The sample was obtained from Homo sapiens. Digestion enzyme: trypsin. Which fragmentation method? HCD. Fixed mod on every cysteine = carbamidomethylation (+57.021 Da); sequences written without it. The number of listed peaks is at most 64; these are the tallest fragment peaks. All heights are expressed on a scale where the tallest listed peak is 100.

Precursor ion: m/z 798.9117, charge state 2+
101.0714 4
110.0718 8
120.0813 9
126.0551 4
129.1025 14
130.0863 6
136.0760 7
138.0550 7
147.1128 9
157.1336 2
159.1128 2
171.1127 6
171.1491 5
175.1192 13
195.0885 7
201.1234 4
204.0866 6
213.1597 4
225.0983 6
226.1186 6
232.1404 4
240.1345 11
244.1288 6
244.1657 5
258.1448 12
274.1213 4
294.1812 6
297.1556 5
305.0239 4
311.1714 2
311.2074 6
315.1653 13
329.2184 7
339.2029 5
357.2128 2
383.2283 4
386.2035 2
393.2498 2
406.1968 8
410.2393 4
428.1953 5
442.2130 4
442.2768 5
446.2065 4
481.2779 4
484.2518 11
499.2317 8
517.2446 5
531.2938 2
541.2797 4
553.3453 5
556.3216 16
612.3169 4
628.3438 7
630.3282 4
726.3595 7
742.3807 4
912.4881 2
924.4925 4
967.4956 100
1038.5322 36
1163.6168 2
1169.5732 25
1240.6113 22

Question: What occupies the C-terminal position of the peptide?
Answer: Arginine, R.

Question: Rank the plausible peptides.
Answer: IGSVAMAPQADNPLGR (99%)

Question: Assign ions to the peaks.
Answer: immonium Q 101.0714, b2+ 171.1127, y1+ 175.1192, internal-PQ 226.1186, y2+ 232.1404, b3-H2O+ 240.1345, internal-GSV 244.1288, b3+ 258.1448, internal-AMA 274.1213, internal-APQ 297.1556, internal-GSVA 315.1653, a4+ 329.2184, b4-H2O+ 339.2029, b4+ 357.2128, b5-H2O+ 410.2393, internal-MAPQ 428.1953, y4+ 442.2768, y9++ 484.2518, b6-H2O+ 541.2797, y5+ 556.3216, b7-H2O+ 612.3169, b7+ 630.3282, y7+ 742.3807, y9+ 967.4956, y10+ 1038.5322, y11+ 1169.5732, y12+ 1240.6113

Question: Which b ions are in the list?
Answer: b2, b3, b4 and b7.

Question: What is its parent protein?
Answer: Intermembrane lipid transfer protein VPS13B (VPS13B, Q7Z7G8), residues 1583 to 1598.